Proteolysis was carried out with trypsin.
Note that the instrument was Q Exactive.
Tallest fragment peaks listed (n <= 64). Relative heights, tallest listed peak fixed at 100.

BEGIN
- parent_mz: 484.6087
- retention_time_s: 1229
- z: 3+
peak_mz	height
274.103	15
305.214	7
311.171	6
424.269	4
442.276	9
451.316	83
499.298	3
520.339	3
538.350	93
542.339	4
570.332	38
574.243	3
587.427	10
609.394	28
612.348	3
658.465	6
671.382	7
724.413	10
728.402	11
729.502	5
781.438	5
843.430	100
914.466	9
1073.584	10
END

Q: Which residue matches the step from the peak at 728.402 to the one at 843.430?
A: The interval measures 115.028 and matches aspartate (D), residue mass 115.027.

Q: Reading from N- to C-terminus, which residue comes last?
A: K = lysine.

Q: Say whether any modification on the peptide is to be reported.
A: Yes. Mods: a TMTpro tag on K11.

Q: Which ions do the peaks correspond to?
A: 274.103 (internal-TGD), 305.214 (whole tag), 424.269 (b4-H2O+), 442.276 (b4+), 451.316 (y1+), 520.339 (y2-H2O+), 538.350 (y2+), 542.339 (a5+), 570.332 (b5+), 671.382 (b6+), 724.413 (y4+), 728.402 (b7+), 781.438 (y5+), 843.430 (b8+), 914.466 (b9+)

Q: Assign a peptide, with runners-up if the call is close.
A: IRATQTGDASK[+304.2071] (prob. 0.99)

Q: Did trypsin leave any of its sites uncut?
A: 1 in total, after R2.

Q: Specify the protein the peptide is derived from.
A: Filamin-B (FLNB, O75369), residues 1606 to 1616.

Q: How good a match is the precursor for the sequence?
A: That is an error of -1.5 ppm, since the calculated m/z is 484.6094.